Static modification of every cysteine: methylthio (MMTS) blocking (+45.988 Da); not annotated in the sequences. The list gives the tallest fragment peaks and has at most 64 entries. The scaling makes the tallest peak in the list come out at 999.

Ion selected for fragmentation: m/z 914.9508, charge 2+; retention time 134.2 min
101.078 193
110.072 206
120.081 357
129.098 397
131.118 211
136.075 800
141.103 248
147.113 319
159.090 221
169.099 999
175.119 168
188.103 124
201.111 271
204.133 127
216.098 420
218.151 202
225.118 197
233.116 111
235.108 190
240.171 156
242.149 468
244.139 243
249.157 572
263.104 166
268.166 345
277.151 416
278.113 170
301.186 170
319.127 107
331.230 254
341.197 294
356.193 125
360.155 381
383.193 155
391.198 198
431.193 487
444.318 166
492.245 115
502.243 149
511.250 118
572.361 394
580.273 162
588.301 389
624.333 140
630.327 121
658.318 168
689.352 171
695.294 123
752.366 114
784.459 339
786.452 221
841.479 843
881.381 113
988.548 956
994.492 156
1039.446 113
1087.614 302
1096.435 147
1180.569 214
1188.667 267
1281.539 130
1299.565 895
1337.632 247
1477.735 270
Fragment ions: y1 +K at 147.113, y2 +A at 218.151, y3 +L at 331.230, y4 +I at 444.318, y8 at 784.459, y9 +G at 841.479, y10 +F at 988.548, y11 +V at 1087.614, y12 +T at 1188.667, b2 +LY at 277.151, b3 +N at 391.198, b4 +T at 492.245, a2 at 249.157, int. GAI at 242.149, imm(F) at 120.081, imm(Y) at 136.075
Possible peptides:
  LYNTCTVFGPDGAILAK	high
Elemental formula: C82H129N19O24S2
Matched intensity: 37%
Backbone bonds with an ion: 12 of 16
Protein: omega-amidase (NIT2, A0A8V0XVD3)
Location: 106-122
Likely also present: DFPAVPYSAWDFNDGK (2+), giving y2 at 204.133, b2 at 263.104, b3 at 360.155, b4 at 431.193, y5 at 580.273, y7 at 881.381, y9 at 1039.446, y11 at 1299.565

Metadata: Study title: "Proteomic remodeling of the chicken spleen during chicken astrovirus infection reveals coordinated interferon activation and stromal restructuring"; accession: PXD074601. Sample source (organism): Gallus gallus. Sample details: strain: specific-pathogen-free White Leghorn; material: spleen; time: 4 days post-infection. Protease for the digest: trypsin. The instrument used was Q Exactive.